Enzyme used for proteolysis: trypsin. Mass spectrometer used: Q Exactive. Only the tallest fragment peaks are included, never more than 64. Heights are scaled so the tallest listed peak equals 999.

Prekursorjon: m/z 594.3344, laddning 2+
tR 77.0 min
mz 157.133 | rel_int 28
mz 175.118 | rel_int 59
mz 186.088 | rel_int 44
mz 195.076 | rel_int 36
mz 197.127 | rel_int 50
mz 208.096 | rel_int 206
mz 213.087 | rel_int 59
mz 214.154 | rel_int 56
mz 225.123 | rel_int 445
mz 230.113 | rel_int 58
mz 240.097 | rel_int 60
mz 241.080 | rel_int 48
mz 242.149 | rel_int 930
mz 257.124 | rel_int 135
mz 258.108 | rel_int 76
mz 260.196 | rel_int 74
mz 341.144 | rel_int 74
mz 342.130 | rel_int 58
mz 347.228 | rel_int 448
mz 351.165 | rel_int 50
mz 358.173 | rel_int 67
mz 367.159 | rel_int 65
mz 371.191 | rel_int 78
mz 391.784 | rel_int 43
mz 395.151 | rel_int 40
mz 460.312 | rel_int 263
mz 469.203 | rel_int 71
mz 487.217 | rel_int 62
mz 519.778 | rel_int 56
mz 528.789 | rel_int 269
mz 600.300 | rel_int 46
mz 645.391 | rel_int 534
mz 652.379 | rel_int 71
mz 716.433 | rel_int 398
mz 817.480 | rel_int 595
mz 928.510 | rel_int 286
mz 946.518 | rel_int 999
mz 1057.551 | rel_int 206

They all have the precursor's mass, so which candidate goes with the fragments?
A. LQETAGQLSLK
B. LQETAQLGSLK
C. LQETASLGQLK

Answer A: LQETAGQLSLK.

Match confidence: confident
What each peak is:
- 186.088: internal GQ
- 214.154: a2
- 225.123: b2-17
- 230.113: internal TAG
- 240.097: internal QE-18
- 242.149: b2
- 257.124: internal AGQ
- 258.108: internal QE
- 260.196: y2
- 347.228: y3
- 358.173: internal TAGQ
- 371.191: b3
- 460.312: y4
- 528.789: y10-18^2+
- 600.300: b6
- 645.391: y6
- 716.433: y7
- 817.480: y8
- 928.510: y9-18
- 946.518: y9
- 1057.551: y10-17